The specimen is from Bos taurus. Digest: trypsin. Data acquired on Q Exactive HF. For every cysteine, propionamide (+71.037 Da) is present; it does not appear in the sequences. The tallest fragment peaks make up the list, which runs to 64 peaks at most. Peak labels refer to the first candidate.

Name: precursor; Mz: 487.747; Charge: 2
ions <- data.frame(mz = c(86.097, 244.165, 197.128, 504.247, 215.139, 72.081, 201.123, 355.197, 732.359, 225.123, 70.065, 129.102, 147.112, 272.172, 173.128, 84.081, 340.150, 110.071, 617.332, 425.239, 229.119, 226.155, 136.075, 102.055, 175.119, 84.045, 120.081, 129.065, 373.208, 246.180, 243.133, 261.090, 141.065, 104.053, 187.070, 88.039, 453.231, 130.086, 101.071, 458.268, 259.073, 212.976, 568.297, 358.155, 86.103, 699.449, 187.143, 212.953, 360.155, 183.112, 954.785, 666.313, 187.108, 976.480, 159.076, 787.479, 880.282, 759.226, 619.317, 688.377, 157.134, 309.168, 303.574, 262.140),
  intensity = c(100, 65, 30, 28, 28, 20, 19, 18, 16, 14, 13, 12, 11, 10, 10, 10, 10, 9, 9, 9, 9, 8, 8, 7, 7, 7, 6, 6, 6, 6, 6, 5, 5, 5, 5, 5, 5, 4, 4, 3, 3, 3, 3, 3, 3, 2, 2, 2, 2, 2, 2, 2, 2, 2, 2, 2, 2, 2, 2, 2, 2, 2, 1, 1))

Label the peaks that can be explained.
y1 +K 147.11
y2 +P 244.17
y3 +E 373.21
y4 +M 504.25
y5 +I 617.33
y5 2+ 309.17
y6 +D 732.36
b2 +EL 243.13
y1-H2O 129.10
y1-NH3 130.09
y2-H2O 226.16
y3-H2O 355.20
b2-H2O 225.12
b3-H2O 340.15
b4-H2O 453.23
a1 102.06
a2 215.14
internal-LD-CO 201.12
internal-LD 229.12
internal-ME 261.09
internal-DIM 360.16
immonium P 70.07
immonium E-H2O 84.05
immonium K-NH3 84.08
immonium L/I 86.10
immonium D 88.04
immonium M 104.05

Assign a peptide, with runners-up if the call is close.
- ELDIMEPK	0.99

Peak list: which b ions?
b2.

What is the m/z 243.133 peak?
m/z 243.133 corresponds to b2, i.e. the first 2 residues (EL), charge 1+.

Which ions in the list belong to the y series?
y1, y2, y3, y4, y5 and y6.

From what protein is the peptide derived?
26S proteasome non-ATPase regulatory subunit 2 (PSMD2, P56701), residues 336 to 343.